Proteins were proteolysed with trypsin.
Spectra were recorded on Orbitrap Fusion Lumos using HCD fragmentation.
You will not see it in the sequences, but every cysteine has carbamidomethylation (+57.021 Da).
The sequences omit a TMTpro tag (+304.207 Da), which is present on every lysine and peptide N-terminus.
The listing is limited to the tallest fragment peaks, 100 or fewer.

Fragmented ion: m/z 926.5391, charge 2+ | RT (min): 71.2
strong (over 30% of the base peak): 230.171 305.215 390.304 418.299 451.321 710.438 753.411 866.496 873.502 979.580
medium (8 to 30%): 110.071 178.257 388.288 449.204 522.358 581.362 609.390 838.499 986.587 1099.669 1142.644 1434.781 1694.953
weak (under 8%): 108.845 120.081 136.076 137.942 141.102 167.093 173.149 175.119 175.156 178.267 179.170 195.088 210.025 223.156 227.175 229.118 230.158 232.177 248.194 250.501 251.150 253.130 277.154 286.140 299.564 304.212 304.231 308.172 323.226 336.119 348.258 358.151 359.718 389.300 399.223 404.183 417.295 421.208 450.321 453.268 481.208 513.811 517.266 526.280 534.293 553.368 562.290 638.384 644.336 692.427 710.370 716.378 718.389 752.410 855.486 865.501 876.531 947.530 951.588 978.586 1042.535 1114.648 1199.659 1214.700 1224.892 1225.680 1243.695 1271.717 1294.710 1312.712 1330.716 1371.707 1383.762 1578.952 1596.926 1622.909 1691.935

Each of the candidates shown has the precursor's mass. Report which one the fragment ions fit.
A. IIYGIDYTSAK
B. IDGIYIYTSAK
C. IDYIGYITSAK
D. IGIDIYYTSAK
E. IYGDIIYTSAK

Candidate E. In terms of matched b and y ions, the counts are 11 for A, 13 for B, 11 for C, 11 for D and 19 for E.

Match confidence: 99%
Ions assigned: 451.32 = y1, 522.36 = y2, 609.39 = y3, 710.44 = y4, 873.50 = y5, 986.59 = y6, 1099.67 = y7, 1214.70 = y8, 1271.72 = y9, 1434.78 = y10, 418.30 = b1, 581.36 = b2, 638.38 = b3, 753.41 = b4, 866.50 = b5, 979.58 = b6, 1142.64 = b7, 1243.70 = b8, 1330.72 = b9, 692.43 = y4-H2O, 855.49 = y5-H2O, 1225.68 = b8-H2O, 1312.71 = b9-H2O, 1383.76 = b10-H2O, 390.30 = a1, 553.37 = a2, 838.50 = a5, 951.59 = a6, 1114.65 = a7, 227.18 = II internal, 229.12 = DI internal, 277.15 = IY internal, 286.14 = GDI internal, 336.12 = YGD internal, 399.22 = GDII internal, 449.20 = YGDI internal, 136.08 = immonium Y, 305.22 = cleaved tag